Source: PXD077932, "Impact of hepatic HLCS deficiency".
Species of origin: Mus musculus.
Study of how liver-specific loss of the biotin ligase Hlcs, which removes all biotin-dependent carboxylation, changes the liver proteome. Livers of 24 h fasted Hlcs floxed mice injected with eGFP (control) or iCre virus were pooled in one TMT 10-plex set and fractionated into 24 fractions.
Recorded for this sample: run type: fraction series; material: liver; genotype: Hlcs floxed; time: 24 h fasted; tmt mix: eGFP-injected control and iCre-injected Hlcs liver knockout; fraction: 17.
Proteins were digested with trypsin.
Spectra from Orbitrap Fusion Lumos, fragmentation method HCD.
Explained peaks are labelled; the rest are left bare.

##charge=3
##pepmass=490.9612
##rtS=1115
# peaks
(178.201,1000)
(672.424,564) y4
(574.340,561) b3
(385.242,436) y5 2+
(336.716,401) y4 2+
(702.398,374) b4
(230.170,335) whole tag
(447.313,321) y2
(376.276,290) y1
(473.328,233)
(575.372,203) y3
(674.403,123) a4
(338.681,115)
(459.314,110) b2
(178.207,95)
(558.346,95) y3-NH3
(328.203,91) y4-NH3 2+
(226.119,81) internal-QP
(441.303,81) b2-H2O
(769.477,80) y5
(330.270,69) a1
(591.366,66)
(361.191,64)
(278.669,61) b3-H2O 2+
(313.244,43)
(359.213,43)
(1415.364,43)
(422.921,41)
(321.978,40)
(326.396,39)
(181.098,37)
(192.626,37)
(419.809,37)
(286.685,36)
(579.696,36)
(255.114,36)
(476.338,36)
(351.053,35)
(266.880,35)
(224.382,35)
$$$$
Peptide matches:
- K(+229.16)TDQPPQAK(+229.16) (confidence 95%)
Modifications: a TMT 6/10/11-plex tag on K1 and a TMT 6/10/11-plex tag on K9 | Mass error: +0.7 ppm | Explained intensity: 66% | Backbone bonds with an ion: 7 of 8 | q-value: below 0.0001 | Source protein: Heat shock 70 kDa protein 4 (Hspa4, Q61316) | Organism: Mus musculus | Neutral mass: 1469.862 Da | Order taken from the database: K1-T2